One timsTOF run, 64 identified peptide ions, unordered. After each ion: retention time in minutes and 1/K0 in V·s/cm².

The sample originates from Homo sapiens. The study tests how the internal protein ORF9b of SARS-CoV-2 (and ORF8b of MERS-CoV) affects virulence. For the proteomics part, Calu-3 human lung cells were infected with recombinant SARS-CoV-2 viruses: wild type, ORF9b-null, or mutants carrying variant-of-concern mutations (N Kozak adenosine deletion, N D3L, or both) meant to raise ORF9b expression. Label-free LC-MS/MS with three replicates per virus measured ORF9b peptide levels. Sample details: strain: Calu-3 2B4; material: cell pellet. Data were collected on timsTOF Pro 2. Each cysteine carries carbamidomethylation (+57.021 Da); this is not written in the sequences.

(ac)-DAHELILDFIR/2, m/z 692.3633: 46.4 min, 1/K0 1.026
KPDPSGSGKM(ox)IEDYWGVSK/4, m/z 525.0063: 31.6 min, 1/K0 0.811
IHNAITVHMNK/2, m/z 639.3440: 13.4 min, 1/K0 0.953
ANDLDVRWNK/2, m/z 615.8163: 12.3 min, 1/K0 0.910
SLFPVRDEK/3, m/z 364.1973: 21.4 min, 1/K0 0.731
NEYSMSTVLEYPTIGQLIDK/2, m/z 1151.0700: 50.7 min, 1/K0 1.302
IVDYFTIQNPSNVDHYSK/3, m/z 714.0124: 37.3 min, 1/K0 0.866
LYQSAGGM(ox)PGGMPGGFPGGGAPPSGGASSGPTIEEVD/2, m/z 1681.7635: 43.8 min, 1/K0 1.491
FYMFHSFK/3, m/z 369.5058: 32.5 min, 1/K0 0.741
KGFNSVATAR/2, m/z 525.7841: 10.8 min, 1/K0 0.857
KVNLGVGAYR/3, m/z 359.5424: 19.0 min, 1/K0 0.745
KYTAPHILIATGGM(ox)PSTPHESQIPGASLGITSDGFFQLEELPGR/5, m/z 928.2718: 47.1 min, 1/K0 1.189
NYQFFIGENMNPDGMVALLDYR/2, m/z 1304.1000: 54.6 min, 1/K0 1.330
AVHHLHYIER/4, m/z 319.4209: 9.1 min, 1/K0 0.694
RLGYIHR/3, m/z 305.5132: 6.4 min, 1/K0 0.660
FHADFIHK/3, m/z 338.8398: 17.7 min, 1/K0 0.685
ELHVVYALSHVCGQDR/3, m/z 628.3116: 31.2 min, 1/K0 0.940
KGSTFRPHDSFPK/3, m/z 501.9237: 11.8 min, 1/K0 0.823
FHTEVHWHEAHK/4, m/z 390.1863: 11.0 min, 1/K0 0.726
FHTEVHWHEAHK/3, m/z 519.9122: 11.0 min, 1/K0 0.781
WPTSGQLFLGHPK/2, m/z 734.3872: 35.3 min, 1/K0 1.073
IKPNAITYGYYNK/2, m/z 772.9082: 24.4 min, 1/K0 1.019
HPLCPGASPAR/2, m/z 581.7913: 11.1 min, 1/K0 0.891
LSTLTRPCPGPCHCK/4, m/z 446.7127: 14.3 min, 1/K0 0.784
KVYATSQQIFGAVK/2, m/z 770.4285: 27.8 min, 1/K0 1.061
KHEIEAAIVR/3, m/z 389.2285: 13.6 min, 1/K0 0.775
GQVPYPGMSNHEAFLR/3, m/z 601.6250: 32.6 min, 1/K0 0.834
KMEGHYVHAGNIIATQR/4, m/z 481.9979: 17.0 min, 1/K0 0.846
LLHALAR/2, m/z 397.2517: 13.8 min, 1/K0 0.788
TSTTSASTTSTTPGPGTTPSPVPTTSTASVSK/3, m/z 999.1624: 28.6 min, 1/K0 1.092
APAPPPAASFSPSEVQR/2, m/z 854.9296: 30.8 min, 1/K0 1.078
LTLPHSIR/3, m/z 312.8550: 23.1 min, 1/K0 0.720
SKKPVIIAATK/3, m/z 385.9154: 9.5 min, 1/K0 0.743
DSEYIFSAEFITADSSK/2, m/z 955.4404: 47.5 min, 1/K0 1.212
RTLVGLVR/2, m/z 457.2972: 20.0 min, 1/K0 0.845
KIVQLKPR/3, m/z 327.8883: 9.0 min, 1/K0 0.702
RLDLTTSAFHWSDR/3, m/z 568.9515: 35.8 min, 1/K0 0.897
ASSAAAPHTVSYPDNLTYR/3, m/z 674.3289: 27.5 min, 1/K0 0.939
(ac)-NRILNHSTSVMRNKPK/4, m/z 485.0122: 12.0 min, 1/K0 0.800
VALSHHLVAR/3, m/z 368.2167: 12.7 min, 1/K0 0.747
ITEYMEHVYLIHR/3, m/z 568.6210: 31.9 min, 1/K0 0.843
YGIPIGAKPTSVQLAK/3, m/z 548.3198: 33.1 min, 1/K0 0.834
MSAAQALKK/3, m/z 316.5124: 10.1 min, 1/K0 0.670
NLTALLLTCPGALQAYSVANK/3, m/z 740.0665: 50.0 min, 1/K0 1.011
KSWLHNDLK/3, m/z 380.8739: 13.9 min, 1/K0 0.731
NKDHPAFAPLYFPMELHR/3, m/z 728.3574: 40.1 min, 1/K0 1.003
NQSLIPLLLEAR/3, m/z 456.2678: 48.5 min, 1/K0 0.792
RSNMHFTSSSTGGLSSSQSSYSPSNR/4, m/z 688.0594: 20.1 min, 1/K0 0.977
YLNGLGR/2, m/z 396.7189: 15.5 min, 1/K0 0.782
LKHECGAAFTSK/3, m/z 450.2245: 8.7 min, 1/K0 0.790
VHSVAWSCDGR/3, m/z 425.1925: 15.5 min, 1/K0 0.729
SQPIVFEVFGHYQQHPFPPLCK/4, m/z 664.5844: 45.7 min, 1/K0 0.988
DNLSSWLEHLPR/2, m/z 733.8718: 45.6 min, 1/K0 1.061
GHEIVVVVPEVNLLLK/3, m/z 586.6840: 48.2 min, 1/K0 0.901
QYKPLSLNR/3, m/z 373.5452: 17.7 min, 1/K0 0.729
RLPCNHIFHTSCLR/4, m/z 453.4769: 19.1 min, 1/K0 0.823
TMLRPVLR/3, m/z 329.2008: 21.2 min, 1/K0 0.727
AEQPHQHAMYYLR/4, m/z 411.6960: 16.7 min, 1/K0 0.785
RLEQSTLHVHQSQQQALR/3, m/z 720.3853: 14.6 min, 1/K0 0.951
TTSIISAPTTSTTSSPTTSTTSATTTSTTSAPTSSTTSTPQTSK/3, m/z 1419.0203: 32.0 min, 1/K0 1.226
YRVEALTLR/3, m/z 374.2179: 26.3 min, 1/K0 0.751
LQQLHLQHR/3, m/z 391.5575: 11.6 min, 1/K0 0.727
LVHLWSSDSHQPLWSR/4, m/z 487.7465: 35.7 min, 1/K0 0.835
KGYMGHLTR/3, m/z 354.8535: 8.3 min, 1/K0 0.734